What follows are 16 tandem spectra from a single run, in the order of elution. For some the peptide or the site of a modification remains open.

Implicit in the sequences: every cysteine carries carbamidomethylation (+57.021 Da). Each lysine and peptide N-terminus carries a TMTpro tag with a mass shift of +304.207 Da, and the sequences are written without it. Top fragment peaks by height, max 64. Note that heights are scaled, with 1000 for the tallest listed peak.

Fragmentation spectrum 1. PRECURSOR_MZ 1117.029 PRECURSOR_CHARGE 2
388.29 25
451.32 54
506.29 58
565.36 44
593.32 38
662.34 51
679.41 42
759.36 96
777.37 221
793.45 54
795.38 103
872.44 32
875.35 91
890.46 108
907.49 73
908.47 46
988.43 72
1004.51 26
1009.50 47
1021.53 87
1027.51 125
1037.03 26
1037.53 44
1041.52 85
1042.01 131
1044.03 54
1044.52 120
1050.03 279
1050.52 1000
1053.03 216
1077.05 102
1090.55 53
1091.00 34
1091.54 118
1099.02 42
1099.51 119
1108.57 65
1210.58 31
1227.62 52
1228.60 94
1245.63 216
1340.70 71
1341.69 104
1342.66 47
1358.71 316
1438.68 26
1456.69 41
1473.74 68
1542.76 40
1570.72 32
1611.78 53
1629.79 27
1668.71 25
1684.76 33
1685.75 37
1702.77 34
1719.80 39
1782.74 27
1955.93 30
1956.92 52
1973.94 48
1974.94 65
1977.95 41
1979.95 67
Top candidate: SNSS[+79.9663]DIHSNNNNNK
Match probability: 98%
Backbone bonds with an ion: 12 of 13
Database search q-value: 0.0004
Source protein: Oxidation resistance protein 1 (PF3D7_0919800, Q8I2V5)
Protein positions: 936-949
Protein's organism: Plasmodium falciparum
Fragment annotation: 451.32 y1 +K, 565.36 y2 +N, 679.41 y3 +N, 793.45 y4 +N, 907.49 y5 +N, 1021.53 y6 +N, 1108.57 y7 +S, 1245.63 y8 +H, 1358.71 y9 +I, 1473.74 y10 +D, 506.29 b2 +SN, 593.32 b3 +S, 875.35 b5 +S[+79.9663]D, 988.43 b6 +I, 1782.74 b13, 1004.51 y6-NH3, 1091.54 y7-NH3, 1227.62 y8-H2O, 1340.70 y9-H2O, 1341.69 y9-NH3, 1542.76 y11-H3PO4, 1629.79 y12-H3PO4, 662.34 b4-H3PO4, 777.37 b5-H3PO4, 890.46 b6-H3PO4, 1027.51 b7-H3PO4, 1228.60 b9-H3PO4, 1570.72 b12-H3PO4, 1684.76 b13-H3PO4, 1685.75 b13-H3PO4 iso1

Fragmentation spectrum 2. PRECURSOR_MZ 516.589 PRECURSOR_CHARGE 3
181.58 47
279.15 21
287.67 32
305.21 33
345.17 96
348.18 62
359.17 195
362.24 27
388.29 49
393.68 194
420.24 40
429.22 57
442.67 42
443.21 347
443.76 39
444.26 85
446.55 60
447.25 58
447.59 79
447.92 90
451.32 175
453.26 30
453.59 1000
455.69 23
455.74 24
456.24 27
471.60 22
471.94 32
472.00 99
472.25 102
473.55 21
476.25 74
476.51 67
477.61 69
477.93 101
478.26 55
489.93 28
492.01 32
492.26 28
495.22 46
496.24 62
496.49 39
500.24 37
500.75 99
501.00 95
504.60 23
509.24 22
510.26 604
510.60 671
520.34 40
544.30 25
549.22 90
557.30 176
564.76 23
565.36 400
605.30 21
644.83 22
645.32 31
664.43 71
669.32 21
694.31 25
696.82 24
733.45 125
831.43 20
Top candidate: DHCS[+79.9663]VNK
Match probability: 99%
Backbone bonds with an ion: 6 of 6
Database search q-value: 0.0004
Source protein: Putative histone-lysine N-methyltransferase 1 (SET1, C6KTD2)
Protein positions: 2940-2946
Protein's organism: Plasmodium falciparum
Fragment annotation: 451.32 y1 +K, 565.36 y2 +N, 664.43 y3 +V, 831.43 y4 +S[+79.9663], 496.24 y5++ +C, 564.76 y6++ +H, 420.24 b1 +D, 557.30 b2 +H, 279.15 b2++, 359.17 b3++ +C, 442.67 b4++ +S[+79.9663], 549.22 b6++ +VN, 733.45 y4-H3PO4, 447.25 y5-H3PO4++, 393.68 b4-H3PO4++, 443.21 b5-H3PO4++, 500.24 b6-H3PO4++, 305.21 cleaved tag

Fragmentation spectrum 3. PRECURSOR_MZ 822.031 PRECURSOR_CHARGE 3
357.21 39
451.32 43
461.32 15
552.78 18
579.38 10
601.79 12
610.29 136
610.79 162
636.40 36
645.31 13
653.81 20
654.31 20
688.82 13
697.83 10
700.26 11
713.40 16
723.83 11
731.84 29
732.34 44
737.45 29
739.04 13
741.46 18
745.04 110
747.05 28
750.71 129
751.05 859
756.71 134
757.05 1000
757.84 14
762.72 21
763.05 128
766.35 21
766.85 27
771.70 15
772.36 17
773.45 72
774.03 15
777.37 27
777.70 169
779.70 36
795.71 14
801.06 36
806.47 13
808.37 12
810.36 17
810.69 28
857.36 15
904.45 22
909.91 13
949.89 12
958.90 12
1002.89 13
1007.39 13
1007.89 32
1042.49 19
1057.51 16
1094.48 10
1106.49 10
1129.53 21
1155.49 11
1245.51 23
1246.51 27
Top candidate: RHDNYNDSSS[+79.9663]S[+79.9663]TGQK
Match probability: 55%
Runners-up: RHDNYNDSS[+79.9663]SS[+79.9663]TGQK, 25%
Fragment annotation, assuming the first: 451.32 y1 +K, 579.38 y2 +Q, 636.40 y3 +G, 737.45 y4 +T, 904.45 y5 +S[+79.9663], 1245.51 y8 +SSS[+79.9663], 461.32 b1 +R, 713.40 b3 +HD, 357.21 b3++, 552.78 b6++ +NYN, 610.29 b7++ +D, 653.81 b8++ +S, 1007.39 b14++, 806.47 y5-H3PO4, 731.84 b10-H3PO4++, 610.79 b7++ iso1, 654.31 b8++ iso1, 732.34 b10-H3PO4++ iso1, 1246.51 y8 iso1

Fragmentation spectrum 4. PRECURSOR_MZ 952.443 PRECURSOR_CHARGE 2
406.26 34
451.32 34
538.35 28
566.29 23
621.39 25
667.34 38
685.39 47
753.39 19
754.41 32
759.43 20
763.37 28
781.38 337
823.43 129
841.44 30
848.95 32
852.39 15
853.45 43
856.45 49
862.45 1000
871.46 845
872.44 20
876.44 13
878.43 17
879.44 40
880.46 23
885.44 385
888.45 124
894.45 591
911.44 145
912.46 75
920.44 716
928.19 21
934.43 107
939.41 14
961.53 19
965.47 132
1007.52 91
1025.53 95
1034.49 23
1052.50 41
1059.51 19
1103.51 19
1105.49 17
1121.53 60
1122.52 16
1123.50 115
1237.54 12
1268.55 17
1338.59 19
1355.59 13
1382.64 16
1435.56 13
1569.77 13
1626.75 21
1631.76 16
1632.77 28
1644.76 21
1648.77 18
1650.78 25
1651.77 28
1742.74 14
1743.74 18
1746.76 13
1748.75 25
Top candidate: TCTNPSSS[+79.9663]M[+15.9949]SK
Match probability: 99%
Backbone bonds with an ion: 10 of 10
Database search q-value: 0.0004
Source protein: Uncharacterized protein (PF3D7_1312800, Q8IEJ4)
Protein positions: 719-729
Protein's organism: Plasmodium falciparum
Fragment annotation: 451.32 y1 +K, 538.35 y2 +S, 685.39 y3 +M[+15.9949], 852.39 y4 +S[+79.9663], 939.41 y5 +S, 1123.50 y7 +PS, 1237.54 y8 +N, 1338.59 y9 +T, 406.26 b1 +T, 566.29 b2 +C, 667.34 b3 +T, 781.38 b4 +N, 878.43 b5 +P, 965.47 b6 +S, 1052.50 b7 +S, 621.39 y3-CH4SO, 754.41 y4-H3PO4, 841.44 y5-H3PO4, 1025.53 y7-H3PO4, 1059.51 y7-CH4SO, 1105.49 y7-H2O, 763.37 b4-H2O, 1034.49 b7-H2O, 1121.53 b8-H3PO4, 1268.55 b9-H3PO4, 1355.59 b10-H3PO4, 1435.56 b10-H2O, 753.39 a4, 920.44 precursor-CH4SO++

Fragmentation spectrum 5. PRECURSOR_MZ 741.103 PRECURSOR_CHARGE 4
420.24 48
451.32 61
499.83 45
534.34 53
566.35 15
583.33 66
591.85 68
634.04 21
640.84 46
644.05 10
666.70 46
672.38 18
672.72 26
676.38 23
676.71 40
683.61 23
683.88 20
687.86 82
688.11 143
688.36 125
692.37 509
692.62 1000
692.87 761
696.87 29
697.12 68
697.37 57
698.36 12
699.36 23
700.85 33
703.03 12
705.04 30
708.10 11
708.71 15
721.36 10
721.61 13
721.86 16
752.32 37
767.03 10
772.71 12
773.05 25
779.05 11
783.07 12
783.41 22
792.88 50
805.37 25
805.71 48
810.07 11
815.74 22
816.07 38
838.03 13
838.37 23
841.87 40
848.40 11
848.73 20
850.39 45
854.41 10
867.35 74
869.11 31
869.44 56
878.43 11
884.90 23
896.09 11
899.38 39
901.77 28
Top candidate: NGCDDTKS[+79.9663]DDS[+79.9663]KDK
Match probability: 60%
Runners-up: NGCDDT[+79.9663]KSDDS[+79.9663]KDK, 30%
Source protein: Pre-mRNA-processing factor 6, putative (PF3D7_1110200, Q8IIR0)
Protein positions: 860-873
Protein's organism: Plasmodium falciparum
Fragment annotation, assuming the first: 451.32 y1 +K, 566.35 y2 +D, 499.83 y3++ +K, 583.33 y4++ +S[+79.9663], 640.84 y5++ +D, 698.36 y6++ +D, 699.36 y9+++ +TKS[+79.9663], 848.40 y13+++, 534.34 y4-H3PO4++, 591.85 y5-H3PO4++, 848.73 y13+++ iso1

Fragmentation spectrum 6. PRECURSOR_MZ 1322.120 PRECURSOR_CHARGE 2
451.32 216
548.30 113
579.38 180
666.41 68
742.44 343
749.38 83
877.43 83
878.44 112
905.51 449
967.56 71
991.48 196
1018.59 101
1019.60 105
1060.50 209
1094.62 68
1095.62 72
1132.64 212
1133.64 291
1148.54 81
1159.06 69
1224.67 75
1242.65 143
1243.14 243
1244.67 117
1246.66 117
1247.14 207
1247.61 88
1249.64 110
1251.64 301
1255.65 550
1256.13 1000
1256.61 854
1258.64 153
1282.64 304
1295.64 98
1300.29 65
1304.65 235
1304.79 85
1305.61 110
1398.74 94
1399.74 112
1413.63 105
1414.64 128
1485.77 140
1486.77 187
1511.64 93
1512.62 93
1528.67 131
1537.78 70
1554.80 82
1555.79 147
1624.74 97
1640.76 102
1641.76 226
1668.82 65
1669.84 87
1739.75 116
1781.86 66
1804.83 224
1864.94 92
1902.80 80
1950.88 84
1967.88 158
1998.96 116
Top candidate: NESNQNS[+79.9663]SHENIYYQK
Match probability: 95%
Backbone bonds with an ion: 12 of 15
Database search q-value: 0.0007
Source protein: Basal complex transmembrane protein 1 (PF3D7_0611600, C6KSW1)
Protein positions: 395-410
Protein's organism: Plasmodium falciparum
Fragment annotation: 451.32 y1 +K, 579.38 y2 +Q, 742.44 y3 +Y, 905.51 y4 +Y, 1018.59 y5 +I, 1132.64 y6 +N, 1398.74 y8 +HE, 1485.77 y9 +S, 548.30 b2 +NE, 749.38 b4 +SN, 877.43 b5 +Q, 991.48 b6 +N, 1554.80 y10-H3PO4, 1668.82 y11-H3PO4, 1060.50 b7-H3PO4, 1413.63 b10-H3PO4, 1640.76 b12-H3PO4, 1019.60 y5 iso1, 1133.64 y6 iso1, 1399.74 y8 iso1, 1414.64 b10-H3PO4 iso1, 1486.77 y9 iso1, 1555.79 y10-H3PO4 iso1, 1669.84 y11-H3PO4 iso1

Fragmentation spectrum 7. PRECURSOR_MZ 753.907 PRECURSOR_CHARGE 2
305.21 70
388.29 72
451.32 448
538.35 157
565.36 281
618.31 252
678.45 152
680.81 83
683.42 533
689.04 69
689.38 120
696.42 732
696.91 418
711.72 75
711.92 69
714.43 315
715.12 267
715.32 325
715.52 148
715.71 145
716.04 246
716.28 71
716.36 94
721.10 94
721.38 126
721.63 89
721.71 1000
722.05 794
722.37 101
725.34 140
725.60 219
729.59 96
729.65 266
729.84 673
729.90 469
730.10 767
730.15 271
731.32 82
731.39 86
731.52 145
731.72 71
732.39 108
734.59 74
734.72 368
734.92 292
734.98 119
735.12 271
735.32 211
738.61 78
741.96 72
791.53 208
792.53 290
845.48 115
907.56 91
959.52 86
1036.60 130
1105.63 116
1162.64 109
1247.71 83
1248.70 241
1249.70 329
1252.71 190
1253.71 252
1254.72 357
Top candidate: S[+79.9663]EDIINK
Match probability: 80%
Runners-up: S[+79.9663]EDILNK, 10%
Fragment annotation, assuming the first: 451.32 y1 +K, 565.36 y2 +N, 678.45 y3 +I, 791.53 y4 +I, 716.28 b3 +S[+79.9663]ED, 618.31 b3-H3PO4, 731.39 b4-H3PO4, 305.21 cleaved tag

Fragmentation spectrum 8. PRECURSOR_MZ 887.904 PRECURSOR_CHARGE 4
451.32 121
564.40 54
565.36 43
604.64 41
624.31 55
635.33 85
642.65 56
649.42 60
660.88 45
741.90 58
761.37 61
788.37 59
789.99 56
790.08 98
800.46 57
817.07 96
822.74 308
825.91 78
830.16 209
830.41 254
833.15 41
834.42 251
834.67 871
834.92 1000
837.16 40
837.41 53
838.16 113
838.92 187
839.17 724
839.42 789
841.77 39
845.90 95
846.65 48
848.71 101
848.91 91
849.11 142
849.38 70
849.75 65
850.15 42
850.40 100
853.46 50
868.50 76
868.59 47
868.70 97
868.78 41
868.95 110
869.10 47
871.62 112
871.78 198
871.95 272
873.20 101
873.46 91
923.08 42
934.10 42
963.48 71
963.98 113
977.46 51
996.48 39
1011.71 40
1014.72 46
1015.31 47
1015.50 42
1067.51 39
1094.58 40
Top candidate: TNDHKYDEAENSSS[+79.9663]LLNT[+79.9663]HNFTSR
Match probability: 25%
Runners-up: TNDHKYDEAENSS[+79.9663]SLLNT[+79.9663]HNFTSR, 20%; TNDHKYDEAENS[+79.9663]SSLLNT[+79.9663]HNFTSR, 15%; TNDHKYDEAENSS[+79.9663]S[+79.9663]LLNTHNFTSR, 10%
Fragment annotation, assuming the first: 624.31 y5, 761.37 y6 +H, 635.33 b3 +TND, 741.90 b7++, 604.64 b10+++ +EAE, 963.48 b11++ +N, 642.65 b11+++, 963.98 b11++ iso1

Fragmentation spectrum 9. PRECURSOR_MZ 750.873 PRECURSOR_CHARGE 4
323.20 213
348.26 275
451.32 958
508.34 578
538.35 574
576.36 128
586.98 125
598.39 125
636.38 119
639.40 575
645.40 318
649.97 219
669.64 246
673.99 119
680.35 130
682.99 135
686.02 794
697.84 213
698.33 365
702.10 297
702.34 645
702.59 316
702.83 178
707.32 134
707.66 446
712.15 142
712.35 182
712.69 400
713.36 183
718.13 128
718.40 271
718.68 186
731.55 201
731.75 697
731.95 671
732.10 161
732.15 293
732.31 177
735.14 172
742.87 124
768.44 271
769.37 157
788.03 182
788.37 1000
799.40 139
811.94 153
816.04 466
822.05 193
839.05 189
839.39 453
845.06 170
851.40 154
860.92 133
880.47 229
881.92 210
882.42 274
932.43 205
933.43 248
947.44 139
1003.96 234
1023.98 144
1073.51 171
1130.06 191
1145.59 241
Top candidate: DYDAYLVHS[+79.9663]NEHDTVVLHGK
Match probability: 40%
Runners-up: DYDAYLVHSNEHDT[+79.9663]VVLHGK, 30%; DYDAY[+79.9663]LVHSNEHDTVVLHGK, 20%
Source protein: Protein kinase 2 (PF3D7_1238900, Q8I534)
Protein positions: 467-486
Protein's organism: Plasmodium falciparum
Fragment annotation, assuming the first: 451.32 y1 +K, 508.34 y2 +G, 645.40 y3 +H, 323.20 y3++, 698.33 b3 +DYD, 769.37 b4 +A, 932.43 b5 +Y

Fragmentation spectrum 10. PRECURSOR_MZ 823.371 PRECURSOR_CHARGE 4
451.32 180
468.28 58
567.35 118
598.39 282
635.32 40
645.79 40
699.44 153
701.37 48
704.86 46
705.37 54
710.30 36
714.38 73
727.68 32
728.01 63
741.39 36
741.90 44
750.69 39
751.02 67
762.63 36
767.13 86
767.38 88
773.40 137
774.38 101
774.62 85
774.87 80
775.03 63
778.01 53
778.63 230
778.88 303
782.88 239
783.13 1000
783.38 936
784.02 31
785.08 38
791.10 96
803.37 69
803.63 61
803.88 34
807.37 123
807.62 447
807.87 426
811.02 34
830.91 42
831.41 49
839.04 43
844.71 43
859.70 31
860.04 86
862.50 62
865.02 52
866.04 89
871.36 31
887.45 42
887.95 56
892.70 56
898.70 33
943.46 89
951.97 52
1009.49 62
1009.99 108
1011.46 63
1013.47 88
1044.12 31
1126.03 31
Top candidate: YVM[+15.9949]NDS[+79.9663]YDELDHRENM[+15.9949]YTFK
Match probability: 90%
Runners-up: YVM[+15.9949]NDSY[+79.9663]DELDHRENM[+15.9949]YTFK, 5%
Backbone bonds with an ion: 15 of 19
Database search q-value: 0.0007
Source protein: Uncharacterized protein (PF3D7_0504800, C0H4C4)
Protein positions: 1559-1578
Protein's organism: Plasmodium falciparum
Fragment annotation, assuming the first: 451.32 y1 +K, 598.39 y2 +F, 699.44 y3 +T, 862.50 y4 +Y, 704.86 y8++, 773.40 y9++ +H, 830.91 y10++ +D, 887.45 y11++ +L, 951.97 y12++ +E, 1009.49 y13++ +D, 727.68 y14+++ +Y, 859.70 y17+++ +NDS[+79.9663], 468.28 b1 +Y, 567.35 b2 +V, 714.38 b3 +M[+15.9949], 943.46 b5 +ND, 741.39 y9-CH4SO++, 807.37 precursor-CH4SO++++, 705.37 y8++ iso1, 728.01 y14+++ iso1, 741.90 y9-CH4SO++ iso1, 807.62 precursor-CH4SO++++ iso1, 807.87 precursor-CH4SO++++ iso2, 831.41 y10++ iso1, 860.04 y17+++ iso1, 887.95 y11++ iso1, 1009.99 y13++ iso1

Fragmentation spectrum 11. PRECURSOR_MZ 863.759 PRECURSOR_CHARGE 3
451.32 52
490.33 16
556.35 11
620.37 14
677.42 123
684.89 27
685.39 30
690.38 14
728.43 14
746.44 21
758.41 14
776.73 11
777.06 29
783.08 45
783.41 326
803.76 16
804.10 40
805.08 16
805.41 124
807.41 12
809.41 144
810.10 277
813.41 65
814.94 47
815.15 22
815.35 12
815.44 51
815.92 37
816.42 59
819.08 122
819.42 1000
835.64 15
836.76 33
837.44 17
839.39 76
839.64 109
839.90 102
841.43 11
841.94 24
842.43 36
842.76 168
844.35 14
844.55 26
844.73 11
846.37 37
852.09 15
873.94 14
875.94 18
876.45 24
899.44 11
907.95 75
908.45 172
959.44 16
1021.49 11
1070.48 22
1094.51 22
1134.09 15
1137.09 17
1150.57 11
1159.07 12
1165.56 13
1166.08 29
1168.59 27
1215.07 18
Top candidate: KLEMEEM[+15.9949]DDS[+79.9663]PEK
Match probability: 90%
Backbone bonds with an ion: 7 of 12
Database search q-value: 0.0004
Source protein: RNA-binding protein, putative (PF3D7_1454000, Q8IKT8)
Protein positions: 241-253
Protein's organism: Plasmodium falciparum
Fragment annotation: 451.32 y1 +K, 677.42 y3 +PE, 959.44 y5 +DS[+79.9663], 490.33 b3++ +KLE, 620.37 b5++ +ME, 684.89 b6++ +E, 758.41 b7++ +M[+15.9949], 815.92 b8++ +D, 746.44 y4-H3PO4, 807.41 b8-NH3++, 907.95 b10-H3PO4++, 842.43 precursor-CH4SO+++, 685.39 b6++ iso1, 816.42 b8++ iso1

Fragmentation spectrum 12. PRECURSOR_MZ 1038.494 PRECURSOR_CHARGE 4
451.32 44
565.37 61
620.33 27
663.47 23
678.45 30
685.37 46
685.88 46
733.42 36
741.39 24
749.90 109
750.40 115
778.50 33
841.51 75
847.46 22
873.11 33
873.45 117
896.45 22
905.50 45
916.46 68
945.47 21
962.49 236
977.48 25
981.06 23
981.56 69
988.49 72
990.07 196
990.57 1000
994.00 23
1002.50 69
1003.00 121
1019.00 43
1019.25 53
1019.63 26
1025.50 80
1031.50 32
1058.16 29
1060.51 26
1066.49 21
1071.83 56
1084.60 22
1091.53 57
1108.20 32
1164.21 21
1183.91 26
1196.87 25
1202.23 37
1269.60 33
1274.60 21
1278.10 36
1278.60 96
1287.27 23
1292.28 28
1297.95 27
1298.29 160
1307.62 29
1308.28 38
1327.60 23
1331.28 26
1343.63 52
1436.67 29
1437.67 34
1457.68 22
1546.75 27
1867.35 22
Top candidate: NSNINDEFS[+79.9663]ETQLRDNVYEERENEYINK
Match probability: 75%
Runners-up: NSNINDEFSET[+79.9663]QLRDNVYEERENEYINK, 25%
Source protein: Transporter, putative (PF3D7_0305300, O97238)
Protein positions: 23-50
Protein's organism: Plasmodium falciparum
Fragment annotation, assuming the first: 451.32 y1 +K, 565.37 y2 +N, 678.45 y3 +I, 841.51 y4 +Y, 1084.60 y6 +NE, 685.37 y8++ +RE, 749.90 y9++ +E, 1002.50 y13++, 873.11 y18+++, 620.33 b3 +NSN, 733.42 b4 +I, 847.46 b5 +N, 962.49 b6 +D, 1091.53 b7 +E, 994.00 y13-NH3++, 1307.62 b9-H3PO4, 1436.67 b10-H3PO4, 1025.50 b15-H3PO4++, 1278.10 b19-H3PO4++, 685.88 y8++ iso1, 750.40 y9++ iso1, 1003.00 y13++ iso1, 1278.60 b19-H3PO4++ iso1, 1437.67 b10-H3PO4 iso1

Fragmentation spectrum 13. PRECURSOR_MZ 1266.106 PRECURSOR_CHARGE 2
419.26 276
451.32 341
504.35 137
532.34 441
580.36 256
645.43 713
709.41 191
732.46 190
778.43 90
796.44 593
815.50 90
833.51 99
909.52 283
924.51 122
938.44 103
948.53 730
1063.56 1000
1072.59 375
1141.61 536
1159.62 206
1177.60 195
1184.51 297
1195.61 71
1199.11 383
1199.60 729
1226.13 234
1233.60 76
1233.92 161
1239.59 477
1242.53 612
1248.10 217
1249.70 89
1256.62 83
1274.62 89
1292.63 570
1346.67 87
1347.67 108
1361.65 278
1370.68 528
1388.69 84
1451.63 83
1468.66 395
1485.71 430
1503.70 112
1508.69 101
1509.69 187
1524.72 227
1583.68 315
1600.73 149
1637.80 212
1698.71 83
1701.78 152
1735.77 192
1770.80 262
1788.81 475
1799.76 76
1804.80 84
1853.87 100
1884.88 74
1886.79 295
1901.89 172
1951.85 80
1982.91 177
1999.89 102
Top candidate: NIISTDDNDS[+79.9663]YLSEEK
Match probability: 99%
Backbone bonds with an ion: 15 of 15
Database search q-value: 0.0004
Source protein: SAP domain-containing protein, putative (PF3D7_0912500, C0H535)
Protein positions: 189-204
Protein's organism: Plasmodium falciparum
Fragment annotation: 451.32 y1 +K, 580.36 y2 +E, 709.41 y3 +E, 796.44 y4 +S, 909.52 y5 +L, 1072.59 y6 +Y, 1239.59 y7 +S[+79.9663], 1468.66 y9 +ND, 1583.68 y10 +D, 1698.71 y11 +D, 1799.76 y12 +T, 1886.79 y13 +S, 1999.89 y14 +I, 419.26 b1 +N, 532.34 b2 +I, 645.43 b3 +I, 732.46 b4 +S, 833.51 b5 +T, 948.53 b6 +D, 1063.56 b7 +D, 1177.60 b8 +N, 1292.63 b9 +D, 1735.77 b12 +S[+79.9663]YL, 1951.85 b14 +SE, 778.43 y4-H2O, 1141.61 y7-H3PO4, 1256.62 y8-H3PO4, 1370.68 y9-H3PO4, 1451.63 y9-NH3, 1485.71 y10-H3PO4, 1600.73 y11-H3PO4, 1701.78 y12-H3PO4, 1788.81 y13-H3PO4, 1901.89 y14-H3PO4, 815.50 b5-H2O, 1274.62 b9-H2O, 1361.65 b10-H3PO4, 1524.72 b11-H3PO4, 1637.80 b12-H3PO4, 1804.80 b13-H2O, 1853.87 b14-H3PO4, 1982.91 b15-H3PO4, 504.35 a2

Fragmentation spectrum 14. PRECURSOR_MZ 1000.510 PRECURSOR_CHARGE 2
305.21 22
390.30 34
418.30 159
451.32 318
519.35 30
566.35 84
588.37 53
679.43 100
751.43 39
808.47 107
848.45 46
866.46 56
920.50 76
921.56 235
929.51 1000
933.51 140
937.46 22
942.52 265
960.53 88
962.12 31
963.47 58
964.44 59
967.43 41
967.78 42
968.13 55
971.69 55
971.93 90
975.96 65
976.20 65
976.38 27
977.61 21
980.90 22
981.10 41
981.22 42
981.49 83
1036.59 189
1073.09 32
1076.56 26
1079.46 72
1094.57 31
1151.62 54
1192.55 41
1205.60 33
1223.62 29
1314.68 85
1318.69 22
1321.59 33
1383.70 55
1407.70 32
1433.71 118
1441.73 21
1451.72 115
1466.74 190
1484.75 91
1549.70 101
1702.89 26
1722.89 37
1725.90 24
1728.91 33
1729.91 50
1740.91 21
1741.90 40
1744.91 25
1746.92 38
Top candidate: ITS[+79.9663]YDDIELDK
Match probability: 99%
Backbone bonds with an ion: 10 of 10
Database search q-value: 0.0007
Source protein: Uncharacterized protein (PF3D7_0529800, Q8I3H0)
Protein positions: 373-383
Protein's organism: Plasmodium falciparum
Fragment annotation: 451.32 y1 +K, 566.35 y2 +D, 679.43 y3 +L, 808.47 y4 +E, 921.56 y5 +I, 1036.59 y6 +D, 1151.62 y7 +D, 1314.68 y8 +Y, 418.30 b1 +I, 519.35 b2 +T, 964.44 b5 +S[+79.9663]YD, 1079.46 b6 +D, 1192.55 b7 +I, 1321.59 b8 +E, 1549.70 b10 +LD, 1383.70 y9-H3PO4, 1484.75 y10-H3PO4, 588.37 b3-H3PO4, 751.43 b4-H3PO4, 866.46 b5-H3PO4, 981.49 b6-H3PO4, 1094.57 b7-H3PO4, 1223.62 b8-H3PO4, 1451.72 b10-H3PO4, 390.30 a1, 305.21 cleaved tag

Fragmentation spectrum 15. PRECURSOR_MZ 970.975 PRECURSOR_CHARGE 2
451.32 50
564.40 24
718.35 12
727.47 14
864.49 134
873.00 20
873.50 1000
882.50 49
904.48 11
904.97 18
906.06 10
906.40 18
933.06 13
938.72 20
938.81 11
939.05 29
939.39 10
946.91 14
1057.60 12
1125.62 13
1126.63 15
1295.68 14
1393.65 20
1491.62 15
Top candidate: S[+79.9663]FVS[+79.9663]NNTYLK
Match probability: 55%
Runners-up: S[+79.9663]FVSNNT[+79.9663]YLK, 35%
Source protein: CCAAT-box DNA binding protein subunit B (PF3D7_0618000, C6KT20)
Protein positions: 476-485
Protein's organism: Plasmodium falciparum
Fragment annotation, assuming the first: 451.32 y1 +K, 564.40 y2 +L, 727.47 y3 +Y, 718.35 b3 +S[+79.9663]FV, 1125.62 y7-H3PO4, 1126.63 y7-H3PO4 iso1

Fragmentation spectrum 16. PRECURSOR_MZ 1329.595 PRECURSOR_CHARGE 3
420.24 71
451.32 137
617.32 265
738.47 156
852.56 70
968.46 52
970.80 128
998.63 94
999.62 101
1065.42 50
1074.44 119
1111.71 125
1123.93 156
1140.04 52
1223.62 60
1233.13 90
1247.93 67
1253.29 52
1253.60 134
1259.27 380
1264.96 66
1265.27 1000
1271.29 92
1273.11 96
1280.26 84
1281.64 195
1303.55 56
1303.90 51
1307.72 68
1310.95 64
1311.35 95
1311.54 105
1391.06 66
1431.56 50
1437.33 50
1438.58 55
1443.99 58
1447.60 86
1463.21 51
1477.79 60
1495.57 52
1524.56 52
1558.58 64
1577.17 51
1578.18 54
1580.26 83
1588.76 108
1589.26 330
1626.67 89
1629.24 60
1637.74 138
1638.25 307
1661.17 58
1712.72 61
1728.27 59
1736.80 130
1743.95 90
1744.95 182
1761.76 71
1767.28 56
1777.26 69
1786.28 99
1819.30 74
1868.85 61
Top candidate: DNT[+79.9663]PRS[+79.9663]CNDYNNVNDSSNTQDIFISSLK
Match probability: 65%
Runners-up: DNT[+79.9663]PRSCNDY[+79.9663]NNVNDSSNTQDIFISSLK, 10%
Fragment annotation, assuming the first: 451.32 y1 +K, 738.47 y4 +SSL, 998.63 y6 +FI, 1111.71 y7 +I, 1743.95 y13, 420.24 b1 +D, 968.46 b5, 1524.56 b9, 1223.62 y19-NH3++, 617.32 b3-H3PO4, 999.62 y6 iso1, 1744.95 y13 iso1

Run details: The sample under study is from Plasmodium falciparum 3D7. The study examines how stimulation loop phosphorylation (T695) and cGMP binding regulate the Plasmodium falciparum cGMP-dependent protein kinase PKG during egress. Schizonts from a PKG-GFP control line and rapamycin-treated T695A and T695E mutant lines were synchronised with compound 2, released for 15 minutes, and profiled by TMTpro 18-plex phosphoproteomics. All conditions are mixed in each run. Recorded for this sample: strain: 3D7; material: schizonts; treatment: compound 2 for 2 h then washout for 15 min; extract: phosphopeptides (SMOAC TiO2 and Fe-NTA), high pH reversed-phase fraction; tmt mix: PKG-GFP control, pkg T695A and pkg T695E lines (rapamycin treated), 3 biological x 2 technical replicates; fraction: 4. The protease used was trypsin. Fragmentation by CID; spectra measured on Orbitrap Eclipse.